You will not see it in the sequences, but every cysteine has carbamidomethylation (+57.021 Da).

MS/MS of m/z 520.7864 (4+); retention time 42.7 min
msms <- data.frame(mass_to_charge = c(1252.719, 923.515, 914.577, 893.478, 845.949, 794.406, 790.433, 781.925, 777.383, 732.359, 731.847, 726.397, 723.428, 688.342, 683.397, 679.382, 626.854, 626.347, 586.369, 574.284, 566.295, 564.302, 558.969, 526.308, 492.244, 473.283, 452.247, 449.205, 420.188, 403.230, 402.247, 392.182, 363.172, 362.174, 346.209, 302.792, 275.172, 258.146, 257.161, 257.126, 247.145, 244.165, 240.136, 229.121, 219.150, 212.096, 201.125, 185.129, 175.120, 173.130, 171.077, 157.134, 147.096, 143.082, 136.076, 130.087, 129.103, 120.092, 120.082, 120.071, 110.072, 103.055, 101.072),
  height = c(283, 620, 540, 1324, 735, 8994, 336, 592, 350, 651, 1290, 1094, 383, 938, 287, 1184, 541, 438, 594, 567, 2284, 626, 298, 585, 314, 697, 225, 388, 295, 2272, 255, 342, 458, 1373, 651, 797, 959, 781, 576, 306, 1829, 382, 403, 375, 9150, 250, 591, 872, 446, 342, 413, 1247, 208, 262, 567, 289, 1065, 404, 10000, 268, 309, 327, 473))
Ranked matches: {"LASTQQSLAEKEAHLANLR": "90%"}
PTMs: none | Formula: C88H150N28O30 | Precursor mass error: +4.4 ppm | Matched intensity: 16% | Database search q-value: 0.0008 | Order not fixed by the main ion series: L1-A2, S3-Q5, S7-L8, A9-E10, E12-A13, N17-L18
Peak assignments: immonium Q = 101.072 | immonium H = 110.072 | a2 = 157.134 | y1 = 175.120 | b2 = 185.129 | a3 = 244.165 | y3 = 402.247 | y4 = 473.283 | y9(2+) = 526.308 | y5 = 586.369 | y11(2+) = 626.347 | y11(2+) 13C = 626.854 | y6 = 723.428 | y13(2+) = 726.397 | y14-17(2+) = 781.925 | y14(2+) = 790.433 | y15-17(2+) = 845.949 | y8 = 923.515
Likely co-fragmented peptide: FVDLYGAQK, 2+, precursor 520.78. Ions: b2 = 247.145 | y2 = 275.172 | y3 = 346.209 | b3 = 362.174 | y4 = 403.230 | y5 = 566.295 | y6 = 679.382 | y7 = 794.406 | y8 = 893.478

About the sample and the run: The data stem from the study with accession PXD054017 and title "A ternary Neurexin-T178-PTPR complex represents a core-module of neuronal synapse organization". The study's record names Mus musculus and Rattus norvegicus. Digest: trypsin. Tandem mass spectra were obtained by HCD.